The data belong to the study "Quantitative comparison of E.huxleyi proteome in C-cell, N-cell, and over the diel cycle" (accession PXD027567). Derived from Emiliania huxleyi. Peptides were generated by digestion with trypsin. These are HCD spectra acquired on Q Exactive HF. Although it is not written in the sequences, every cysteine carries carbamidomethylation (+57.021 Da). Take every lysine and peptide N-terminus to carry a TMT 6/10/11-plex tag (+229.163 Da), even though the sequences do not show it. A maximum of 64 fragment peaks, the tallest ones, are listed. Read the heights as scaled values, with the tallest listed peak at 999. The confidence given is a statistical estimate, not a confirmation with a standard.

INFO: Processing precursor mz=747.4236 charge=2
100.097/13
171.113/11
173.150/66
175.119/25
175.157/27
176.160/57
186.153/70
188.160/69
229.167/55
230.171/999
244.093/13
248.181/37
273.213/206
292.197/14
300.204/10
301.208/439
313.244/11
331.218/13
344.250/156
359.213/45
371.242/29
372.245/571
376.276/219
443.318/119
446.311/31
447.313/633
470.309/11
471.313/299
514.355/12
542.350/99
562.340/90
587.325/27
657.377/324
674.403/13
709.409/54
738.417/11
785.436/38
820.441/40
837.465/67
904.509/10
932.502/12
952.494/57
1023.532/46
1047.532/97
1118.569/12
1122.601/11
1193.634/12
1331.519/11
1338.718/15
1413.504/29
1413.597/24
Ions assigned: 376.276 y1 +K; 447.313 y2 +A; 562.340 y3 +D; 709.409 y4 +F; 837.465 y5 +Q; 952.494 y6 +D; 1023.532 y7 +A; 1122.601 y8 +V; 1193.634 y9 +A; 301.208 b1 +A; 372.245 b2 +A; 471.313 b3 +V; 542.350 b4 +A; 657.377 b5 +D; 785.436 b6 +Q; 932.502 b7 +F; 1047.532 b8 +D; 1118.569 b9 +A; 820.441 y5-NH3; 273.213 a1; 344.250 a2; 443.318 a3; 514.355 a4; 904.509 a7; 738.417 precursor-H2O(2+); 171.113 int(AV); 244.093 int(DQ); 230.171 tag ion
Best hit: AAVADQFDAK
Conf.: 0.99
PTMs: only the fixed ones
Calculated mass: 1492.8291 Da
Matched intensity: 87%
Order taken from the database: none